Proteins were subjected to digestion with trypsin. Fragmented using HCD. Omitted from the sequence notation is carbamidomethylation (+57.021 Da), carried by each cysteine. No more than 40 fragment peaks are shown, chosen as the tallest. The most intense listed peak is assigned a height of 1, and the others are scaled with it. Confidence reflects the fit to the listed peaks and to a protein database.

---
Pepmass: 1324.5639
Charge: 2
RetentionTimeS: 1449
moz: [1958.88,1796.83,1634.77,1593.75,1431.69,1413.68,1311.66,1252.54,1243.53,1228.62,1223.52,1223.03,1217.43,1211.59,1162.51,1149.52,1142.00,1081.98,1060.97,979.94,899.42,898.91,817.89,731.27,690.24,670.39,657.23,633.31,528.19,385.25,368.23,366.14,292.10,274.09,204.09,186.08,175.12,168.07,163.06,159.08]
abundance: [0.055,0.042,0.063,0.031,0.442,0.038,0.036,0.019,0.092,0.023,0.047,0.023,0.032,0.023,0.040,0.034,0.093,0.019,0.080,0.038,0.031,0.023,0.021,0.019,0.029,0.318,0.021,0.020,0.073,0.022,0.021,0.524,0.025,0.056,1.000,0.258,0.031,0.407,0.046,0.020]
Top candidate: ENISDPTSPLR plus an N-glycan near 1420 Da; its composition is open
Confidence: probable, 90%
Peaks accounted for: {"HexNAc oxonium": 204.09, "HexHexNAc oxonium": 366.14, "Y1": 1431.69, "HexNAc-2H2O oxonium": 168.07, "y6": 670.39, "HexNAc-H2O oxonium": 186.08, "Y5++": 1060.97, "Hex2HexNAc oxonium": 528.19, "Y2": 1634.77, "Y4": 1958.88, "Y3": 1796.83, "Y4++": 979.94, "Y3++ iso1": 899.42, "y1": 175.12, "Y3++": 898.91, "Y0": 1228.62, "y3": 385.25, "y3-NH3": 368.23, "Y2++": 817.89}